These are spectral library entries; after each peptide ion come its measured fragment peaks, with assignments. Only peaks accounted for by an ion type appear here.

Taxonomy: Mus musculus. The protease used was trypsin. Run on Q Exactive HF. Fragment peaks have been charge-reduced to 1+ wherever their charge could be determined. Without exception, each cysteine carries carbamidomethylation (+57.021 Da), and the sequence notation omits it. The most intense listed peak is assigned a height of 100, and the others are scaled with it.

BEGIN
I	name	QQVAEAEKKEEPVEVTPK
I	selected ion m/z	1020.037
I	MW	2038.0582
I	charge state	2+
# ProductMz	height	assignment
101.072	5	a1
129.103	15	y1-H2O
130.087	3	y1-NH3
147.113	16	y1
169.134	2	PV-CO internal
171.113	2	VA internal
197.129	3	PV internal
201.087	9	AE internal
226.155	14	y2-H2O
239.114	10	b2-H2O
240.098	20	b2-NH3
244.166	100	y2
257.125	33	b2
272.125	6	AEA internal
300.156	4	VAE internal
326.172	6	EPV internal
327.201	3	y3-H2O
338.183	9	b3-H2O
339.167	33	b3-NH3
345.214	53	y3
356.194	18	b3
401.167	2	AEAE internal
409.221	7	b4-H2O
410.204	23	b4-NH3
425.240	3	PVEV internal
426.272	4	y4-H2O
427.231	5	b4
444.282	18	y4
526.289	3	PVEVT internal
538.264	4	b5-H2O
539.247	11	b5-NH3
556.274	5	b5
573.326	10	y5
610.284	4	b6-NH3
627.310	6	b6
738.344	2	b7-H2O
756.354	2	b7
769.447	20	y7
866.436	3	b8-H2O
898.489	3	y8
995.518	4	b9-NH3
1027.532	11	y9
1141.586	3	b10
1155.627	13	y10
1253.603	3	b11-NH3
1270.630	6	b11
1283.723	6	y11
1412.766	7	y12
1483.801	6	y13
1612.852	4	y14
1694.860	2	b15
1777.897	10	b16-H2O
2039.068	81	p
END
Chance of being right: 0.99